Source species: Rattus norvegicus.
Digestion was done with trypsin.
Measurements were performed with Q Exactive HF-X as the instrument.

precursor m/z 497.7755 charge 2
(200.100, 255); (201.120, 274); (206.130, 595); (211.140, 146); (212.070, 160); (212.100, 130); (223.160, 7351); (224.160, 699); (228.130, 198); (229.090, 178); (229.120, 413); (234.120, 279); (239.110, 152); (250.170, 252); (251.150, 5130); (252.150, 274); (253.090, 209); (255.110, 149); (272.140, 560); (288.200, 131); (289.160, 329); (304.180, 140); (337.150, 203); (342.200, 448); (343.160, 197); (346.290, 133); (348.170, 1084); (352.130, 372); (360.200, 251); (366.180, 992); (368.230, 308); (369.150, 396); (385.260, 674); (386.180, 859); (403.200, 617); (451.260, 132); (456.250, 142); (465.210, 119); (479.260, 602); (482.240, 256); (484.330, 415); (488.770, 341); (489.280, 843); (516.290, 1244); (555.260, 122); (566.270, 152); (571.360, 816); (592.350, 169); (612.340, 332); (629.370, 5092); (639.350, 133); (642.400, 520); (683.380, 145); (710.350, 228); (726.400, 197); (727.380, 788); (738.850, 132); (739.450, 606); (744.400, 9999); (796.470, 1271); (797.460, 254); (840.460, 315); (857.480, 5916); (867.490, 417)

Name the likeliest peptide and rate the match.
HLDLLNNR 0.99

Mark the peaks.
m/z 744.40: y6
m/z 857.48: y7
m/z 251.15: b2
m/z 629.37: y5
m/z 516.29: y4
m/z 348.17: b3-H2O
m/z 366.18: b3
m/z 386.18: y3-NH3
m/z 727.38: y6-NH3
m/z 403.20: y3
m/z 479.26: b4
m/z 272.14: y2-NH3
m/z 342.20: LDL internal
m/z 229.12: LD internal
m/z 488.77: precursor-H2O(2+)
m/z 612.34: y5-NH3
m/z 289.16: y2
m/z 840.46: y7-NH3
m/z 726.40: y6-H2O
m/z 592.35: b5

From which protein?
Leucine-rich repeat-containing protein 59 (Lrrc59, Q5RJR8), residues 89 to 96.

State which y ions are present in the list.
y2, y3, y4, y5, y6 and y7.